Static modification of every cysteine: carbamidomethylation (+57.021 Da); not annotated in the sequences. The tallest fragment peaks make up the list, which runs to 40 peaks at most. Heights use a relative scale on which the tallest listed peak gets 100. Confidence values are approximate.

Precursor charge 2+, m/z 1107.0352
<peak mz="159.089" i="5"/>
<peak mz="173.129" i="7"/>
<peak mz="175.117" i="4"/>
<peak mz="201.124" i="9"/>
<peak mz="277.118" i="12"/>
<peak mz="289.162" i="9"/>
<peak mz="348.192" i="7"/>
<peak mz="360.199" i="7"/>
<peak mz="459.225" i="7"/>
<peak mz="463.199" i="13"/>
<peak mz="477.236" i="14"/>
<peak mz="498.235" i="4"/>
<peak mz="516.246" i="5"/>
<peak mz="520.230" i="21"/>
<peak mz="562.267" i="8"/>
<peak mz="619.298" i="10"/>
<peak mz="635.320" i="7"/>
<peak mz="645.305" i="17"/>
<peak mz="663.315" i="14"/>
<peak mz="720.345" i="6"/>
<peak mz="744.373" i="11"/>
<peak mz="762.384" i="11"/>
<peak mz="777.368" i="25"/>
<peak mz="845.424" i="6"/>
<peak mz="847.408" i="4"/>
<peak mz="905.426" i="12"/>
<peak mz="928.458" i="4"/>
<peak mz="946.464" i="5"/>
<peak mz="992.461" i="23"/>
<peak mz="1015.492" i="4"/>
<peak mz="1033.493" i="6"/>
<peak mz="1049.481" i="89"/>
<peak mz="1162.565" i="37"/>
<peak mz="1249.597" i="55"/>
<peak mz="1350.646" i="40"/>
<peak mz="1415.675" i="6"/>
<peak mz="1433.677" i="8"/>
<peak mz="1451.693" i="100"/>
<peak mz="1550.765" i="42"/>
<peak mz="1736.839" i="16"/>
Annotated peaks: imm. W at 159.089, a2 at 173.129, y1 at 175.117, b2 at 201.124, FE internal at 277.118, y3 at 289.162, b3 at 348.192, y4 at 360.199, b4-H2O at 459.225, FEW internal at 463.199, b4 at 477.236, EWVT internal at 516.246, y5 at 520.230, VFEW internal at 562.267, y6 at 619.298, a5 at 635.320, b5-H2O at 645.305, b5 at 663.315, y7 at 720.345, b6-H2O at 744.373, b6 at 762.384, y8 at 777.368, b7-H2O at 845.424, y9 at 905.426, b8-H2O at 946.464, y10 at 992.461, b9-H2O at 1033.493, y11 at 1049.481, y12 at 1162.565, y13 at 1249.597, y14 at 1350.646, y15-H2O at 1433.677, y15 at 1451.693, y16 at 1550.765, y17 at 1736.839
Candidate: TVFEWVTTSLGSQGTVCAGGR (confidence 99%)
Modifications: only the fixed ones
Precursor mass error: -1.1 ppm
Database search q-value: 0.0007
From protein: Histidine--tRNA ligase (hisS, A0AB37VKT9)
Residues: 267-287
Organism: Enterobacter cloacae
Observed mass: 2212.056 Da

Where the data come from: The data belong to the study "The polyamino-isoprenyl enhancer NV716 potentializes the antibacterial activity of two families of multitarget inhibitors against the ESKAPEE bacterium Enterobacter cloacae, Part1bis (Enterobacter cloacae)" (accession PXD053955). Source species: Enterobacter cloacae. Experimental condition: strain: ATCC 23355; material: cell lysate; extract: streptavidin enrichment of click-labelled proteins. Enzymatic digestion was performed using trypsin. Instrument = Q Exactive Plus. Charge deconvolution was applied to those fragments whose charge was readable.